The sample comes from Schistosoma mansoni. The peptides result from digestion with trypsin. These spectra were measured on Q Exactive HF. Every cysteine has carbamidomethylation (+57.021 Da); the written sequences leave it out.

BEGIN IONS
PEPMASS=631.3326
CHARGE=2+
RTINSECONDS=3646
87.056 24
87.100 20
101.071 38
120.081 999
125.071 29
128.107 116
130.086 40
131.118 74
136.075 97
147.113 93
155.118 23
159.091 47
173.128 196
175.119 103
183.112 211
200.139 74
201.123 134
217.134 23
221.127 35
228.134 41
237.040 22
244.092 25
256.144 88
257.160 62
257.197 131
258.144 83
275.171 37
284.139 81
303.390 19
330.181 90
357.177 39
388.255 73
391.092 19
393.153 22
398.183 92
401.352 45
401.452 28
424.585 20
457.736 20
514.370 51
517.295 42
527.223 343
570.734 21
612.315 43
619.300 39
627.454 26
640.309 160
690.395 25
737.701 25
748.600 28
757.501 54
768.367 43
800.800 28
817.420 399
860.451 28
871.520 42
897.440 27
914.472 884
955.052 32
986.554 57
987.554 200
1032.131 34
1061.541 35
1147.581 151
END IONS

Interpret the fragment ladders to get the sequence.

At charge 2+, a precursor m/z of 631.3326 gives a neutral mass of 1260.651 Da.

y series | from C-terminus | start H2O + H+ (19.018):
y1 147.113: +128.095 = K
y2 275.171: +128.058 = Q
y3 388.255: +113.084 = L/I
y4 517.295: +129.040 = E
y6 817.420: +300.125 = tentatively H + Y, or N + W, order unknown
y7 914.472: +97.052 = P
y8 1061.541: +147.069 = F
The gap from the last y ion to the whole peptide (MH+) is 200.12, which corresponds to tentatively L/I + S, or T + V, order unknown

Putting the steps together: <200.12>FP<300.125>ELQK. This is not a full sequence. L = Leu or Ile.

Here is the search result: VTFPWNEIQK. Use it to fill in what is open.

200.12: VT, 200.116 by calculation
300.125: WN, 300.122 by calculation
The whole peptide comes to 1260.650 Da, against 1260.651 measured.

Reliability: 99%
Peak identities: 147.113 y1; 275.171 y2; 388.255 y3; 517.295 y4; 817.420 y6; 914.472 y7; 457.736 y7(2+); 1061.541 y8; 201.123 b2; 130.086 y1-NH3; 257.160 y2-H2O; 258.144 y2-NH3; 897.440 y7-NH3; 183.112 b2-H2O; 330.181 b3-H2O; 173.128 a2; 244.092 internal NE; 256.144 internal PW-CO; 284.139 internal PW; 357.177 internal NEI; 398.183 internal PWN; 527.223 internal PWNE; 640.309 internal PWNEI; 768.367 internal PWNEIQ; 87.056 imm N; 101.071 imm Q; 120.081 imm F; 159.091 imm W
Looks chimeric with: ICDDELIILR [z=2] - 175.119 y1; 514.370 y4; 627.454 y5; 871.520 y7; 986.554 y8